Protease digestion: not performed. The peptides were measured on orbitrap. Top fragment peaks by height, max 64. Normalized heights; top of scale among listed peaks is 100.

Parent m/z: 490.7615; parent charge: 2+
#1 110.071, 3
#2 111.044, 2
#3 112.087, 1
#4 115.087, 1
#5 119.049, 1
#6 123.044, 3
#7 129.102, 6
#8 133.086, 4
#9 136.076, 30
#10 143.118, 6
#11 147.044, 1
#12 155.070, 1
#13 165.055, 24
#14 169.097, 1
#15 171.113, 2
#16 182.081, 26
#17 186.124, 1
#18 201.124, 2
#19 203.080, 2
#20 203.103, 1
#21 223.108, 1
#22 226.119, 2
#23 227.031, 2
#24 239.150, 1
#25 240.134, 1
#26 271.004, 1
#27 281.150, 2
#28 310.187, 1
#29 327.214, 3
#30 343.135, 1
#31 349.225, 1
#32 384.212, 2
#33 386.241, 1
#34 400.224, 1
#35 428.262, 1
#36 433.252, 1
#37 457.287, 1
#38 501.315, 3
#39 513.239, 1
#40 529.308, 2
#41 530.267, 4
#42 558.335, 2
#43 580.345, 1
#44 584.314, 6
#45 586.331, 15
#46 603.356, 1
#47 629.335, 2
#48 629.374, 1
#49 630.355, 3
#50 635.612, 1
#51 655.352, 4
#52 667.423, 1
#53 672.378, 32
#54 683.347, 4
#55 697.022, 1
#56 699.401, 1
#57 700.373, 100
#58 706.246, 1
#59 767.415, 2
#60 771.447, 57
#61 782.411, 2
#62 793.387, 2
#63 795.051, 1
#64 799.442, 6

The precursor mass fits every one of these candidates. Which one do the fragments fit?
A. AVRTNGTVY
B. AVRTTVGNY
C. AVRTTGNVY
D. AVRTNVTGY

Candidate C. The number of matched b and y ions is 8 for A, 7 for B, 10 for C and 6 for D.

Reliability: almost certain
Ion assignments: y1 (182.081); y2 (281.150); b2 (171.113); b3 (327.214); b4 (428.262); b5 (529.308); b6 (586.331); b7 (700.373); b8 (799.442); b8++ (400.224); y7-NH3 (793.387); b3-NH3 (310.187); b7-NH3 (683.347); b8-NH3 (782.411); a2 (143.118); a5 (501.315); a6 (558.335); a7 (672.378); a8 (771.447); internal TT (203.103); imm. R-NH3 (112.087); imm. Y (136.076)